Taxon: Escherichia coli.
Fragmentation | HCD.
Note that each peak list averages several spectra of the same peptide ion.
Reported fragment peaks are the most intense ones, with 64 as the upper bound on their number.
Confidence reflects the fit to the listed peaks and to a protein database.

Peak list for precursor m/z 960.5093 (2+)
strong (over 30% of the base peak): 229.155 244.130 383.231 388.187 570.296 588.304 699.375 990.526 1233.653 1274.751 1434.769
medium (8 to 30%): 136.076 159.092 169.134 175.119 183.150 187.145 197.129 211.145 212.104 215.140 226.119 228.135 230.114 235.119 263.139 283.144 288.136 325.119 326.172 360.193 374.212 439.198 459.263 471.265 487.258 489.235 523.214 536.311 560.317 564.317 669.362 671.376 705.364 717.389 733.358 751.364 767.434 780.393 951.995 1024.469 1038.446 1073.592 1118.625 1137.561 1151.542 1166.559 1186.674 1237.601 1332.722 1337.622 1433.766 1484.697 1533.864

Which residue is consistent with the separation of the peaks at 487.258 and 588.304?
Observed difference: 101.046. Matching residue: threonine (T). Residue mass: 101.048.

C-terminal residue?
R (arginine).

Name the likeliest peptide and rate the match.
E[Glu->pyro-Glu]YLVTVDKPITDEFIR
Reliability: near certain

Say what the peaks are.
* 175.119 = y1 +R
* 564.317 = y4 +EFI
* 780.393 = y6 +TD
* 990.526 = y8 +PI
* 1118.625 = y9 +K
* 1233.653 = y10 +D
* 1332.722 = y11 +V
* 1433.766 = y12 +T
* 717.389 = y12++
* 388.187 = b3 +E[Glu->pyro-Glu]YL
* 487.258 = b4 +V
* 588.304 = b5 +T
* 570.296 = b5-H2O
* 669.362 = b6-H2O
* 360.193 = a3
* 459.263 = a4
* 560.317 = a5
* 951.995 = prec-NH3++
* 136.076 = Y immonium
* 1434.769 = y12 13C

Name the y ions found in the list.
y1, y4, y6, y8, y9, y10, y11 and y12.